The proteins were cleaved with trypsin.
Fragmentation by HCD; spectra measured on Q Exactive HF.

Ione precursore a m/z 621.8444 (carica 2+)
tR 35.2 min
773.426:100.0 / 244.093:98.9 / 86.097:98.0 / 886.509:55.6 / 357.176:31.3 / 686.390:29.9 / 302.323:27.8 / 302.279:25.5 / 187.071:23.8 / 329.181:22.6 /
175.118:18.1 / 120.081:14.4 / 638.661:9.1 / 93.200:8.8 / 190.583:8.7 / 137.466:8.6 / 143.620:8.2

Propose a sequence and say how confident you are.
DAGLISGLNVQR (prob. 99%)

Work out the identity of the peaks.
mz,ion
773.426,y7
244.093,b3
86.097,imm L/I
886.509,y8
357.176,b4
686.390,y6
187.071,b2
329.181,a4
175.118,y1

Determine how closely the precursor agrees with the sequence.
From the calculated m/z, 621.8437, an error of +1.2 ppm follows.

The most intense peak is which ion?
The peak at m/z 773.426 is y7: the last 7 residues (SGLNVQR), charge 1+.

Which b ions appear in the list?
b2, b3 and b4.

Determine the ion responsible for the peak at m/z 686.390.
The peak at m/z 686.390 is assigned to y6, which represents the last 6 residues (GLNVQR), charge 1+.